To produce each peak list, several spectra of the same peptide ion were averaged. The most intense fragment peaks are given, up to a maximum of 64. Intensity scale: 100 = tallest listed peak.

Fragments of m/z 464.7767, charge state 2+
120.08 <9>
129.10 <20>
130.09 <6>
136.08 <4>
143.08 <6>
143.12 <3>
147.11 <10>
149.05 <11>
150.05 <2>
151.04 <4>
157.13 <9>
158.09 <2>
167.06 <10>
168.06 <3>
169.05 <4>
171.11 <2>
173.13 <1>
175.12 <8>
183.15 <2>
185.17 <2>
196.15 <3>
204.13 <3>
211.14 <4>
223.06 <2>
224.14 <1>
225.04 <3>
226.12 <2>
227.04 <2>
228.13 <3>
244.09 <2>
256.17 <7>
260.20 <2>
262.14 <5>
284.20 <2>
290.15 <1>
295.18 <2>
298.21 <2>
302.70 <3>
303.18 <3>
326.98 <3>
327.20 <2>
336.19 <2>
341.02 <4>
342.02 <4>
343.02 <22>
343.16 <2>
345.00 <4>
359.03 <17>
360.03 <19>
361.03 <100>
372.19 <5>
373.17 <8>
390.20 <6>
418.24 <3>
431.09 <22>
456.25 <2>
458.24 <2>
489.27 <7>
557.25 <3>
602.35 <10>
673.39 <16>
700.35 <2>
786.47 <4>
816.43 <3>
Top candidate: AAIALVQDK 0.99
Formula: C41H73N11O13 | Intensity explained: 27% | Species: Escherichia coli | Order not shown by the fragments: none
Annotation: 129.10: y1-18 | 130.09: y1-17 | 143.08: b2 | 147.11: y1 | 256.17: b3 | 262.14: y2 | 284.20: internal ALV | 298.21: internal IAL | 327.20: b4 | 343.16: internal VQD | 372.19: y3-18 | 373.17: y3-17 | 390.20: y3 | 456.25: internal LVQD | 489.27: y4 | 602.35: y5 | 673.39: y6 | 786.47: y7

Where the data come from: Organism of origin: Escherichia coli. The experiment used HCD for fragmentation.